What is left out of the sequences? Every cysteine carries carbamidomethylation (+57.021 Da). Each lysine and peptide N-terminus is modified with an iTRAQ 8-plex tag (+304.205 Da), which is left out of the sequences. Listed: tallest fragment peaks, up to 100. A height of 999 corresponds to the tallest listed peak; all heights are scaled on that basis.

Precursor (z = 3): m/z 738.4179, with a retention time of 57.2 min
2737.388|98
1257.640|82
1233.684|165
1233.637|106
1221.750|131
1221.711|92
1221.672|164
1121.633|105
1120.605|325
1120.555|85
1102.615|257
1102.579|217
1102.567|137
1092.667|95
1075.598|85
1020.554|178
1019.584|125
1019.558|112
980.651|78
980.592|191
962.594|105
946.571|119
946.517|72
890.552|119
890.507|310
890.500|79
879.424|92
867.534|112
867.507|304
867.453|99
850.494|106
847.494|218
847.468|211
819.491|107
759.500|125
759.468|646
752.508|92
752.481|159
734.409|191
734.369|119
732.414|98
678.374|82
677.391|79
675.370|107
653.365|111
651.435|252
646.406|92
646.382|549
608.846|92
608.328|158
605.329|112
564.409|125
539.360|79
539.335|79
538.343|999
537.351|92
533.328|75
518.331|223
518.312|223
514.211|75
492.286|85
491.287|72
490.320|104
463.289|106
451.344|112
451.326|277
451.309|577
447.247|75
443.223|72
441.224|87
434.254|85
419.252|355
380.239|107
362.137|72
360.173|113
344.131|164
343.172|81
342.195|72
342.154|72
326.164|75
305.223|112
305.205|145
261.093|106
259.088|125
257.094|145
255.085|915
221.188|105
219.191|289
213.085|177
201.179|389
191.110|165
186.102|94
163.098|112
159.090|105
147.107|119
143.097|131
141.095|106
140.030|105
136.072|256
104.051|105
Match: NVQLMETLLDTLSK
Match confidence: near certain
Modifications: only the fixed ones
Monoisotopic mass: 2212.2598 Da
Share of listed intensity explained: 33%
Bond coverage: 12 of 13
Protein match: Uncharacterized protein (Ahy_A10g047235, A0A445B242)
Location: 287-300
Species: Arachis hypogaea
Order taken from the database: S13-K14
Ion assignments:
m/z 538.343: y2
m/z 651.435: y3
m/z 752.481: y4
m/z 867.507: y5
m/z 434.254: y5++
m/z 980.592: y6
m/z 419.252: b1
m/z 518.331: b2
m/z 646.382: b3
m/z 759.468: b4
m/z 890.507: b5
m/z 1019.558: b6
m/z 1120.605: b7
m/z 1233.684: b8
m/z 850.494: y5-NH3
m/z 962.594: y6-H2O
m/z 1102.579: b7-H2O
m/z 732.414: precursor-H2O+++
m/z 362.137: MET internal
m/z 104.051: immonium M

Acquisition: Biological source: Arachis hypogaea. Sample details: run type: fraction series; material: shell; extract: high-pH reversed-phase peptide fraction; itraq channels: mixed treatment conditions. Digestion protease: trypsin. Acquisition was done on TripleTOF 5600.